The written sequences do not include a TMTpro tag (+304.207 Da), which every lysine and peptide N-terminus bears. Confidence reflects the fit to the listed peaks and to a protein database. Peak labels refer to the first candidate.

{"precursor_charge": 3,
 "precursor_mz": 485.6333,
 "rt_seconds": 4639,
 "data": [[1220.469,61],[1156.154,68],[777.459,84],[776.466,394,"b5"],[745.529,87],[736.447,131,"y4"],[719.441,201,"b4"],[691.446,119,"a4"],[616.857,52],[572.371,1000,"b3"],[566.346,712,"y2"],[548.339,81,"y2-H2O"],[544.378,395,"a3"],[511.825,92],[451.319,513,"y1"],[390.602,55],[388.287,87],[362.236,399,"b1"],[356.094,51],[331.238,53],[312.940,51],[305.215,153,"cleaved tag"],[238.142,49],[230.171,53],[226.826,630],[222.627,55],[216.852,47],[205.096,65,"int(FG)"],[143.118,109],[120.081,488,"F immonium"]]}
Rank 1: GPLFGLDK
Assignment confidence: confident, 99%
Modifications: only the fixed ones
Chemical formula: C56[13C]14H113N11[15N]4O17
Intensity explained: 73%
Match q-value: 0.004
From protein: Lon protease (lon, Q6MH16)
Position in protein: 678-685
Organism: Bdellovibrio bacteriovorus

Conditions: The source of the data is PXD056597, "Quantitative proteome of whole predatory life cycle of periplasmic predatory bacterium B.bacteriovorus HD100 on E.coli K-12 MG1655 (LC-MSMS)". Sample species: Bdellovibrio bacteriovorus HD100. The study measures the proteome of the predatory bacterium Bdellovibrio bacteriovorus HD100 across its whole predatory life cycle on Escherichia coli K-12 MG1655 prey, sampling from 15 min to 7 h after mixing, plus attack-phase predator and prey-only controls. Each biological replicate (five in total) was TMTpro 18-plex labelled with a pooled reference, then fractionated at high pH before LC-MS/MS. Conditions of this sample: strain: HD100 and K-12 MG1655; material: cell pellet; genotype: wild type; medium: Ca/HEPES buffer. The digesting enzyme was trypsin. Mass spectrometer: Orbitrap Fusion Lumos.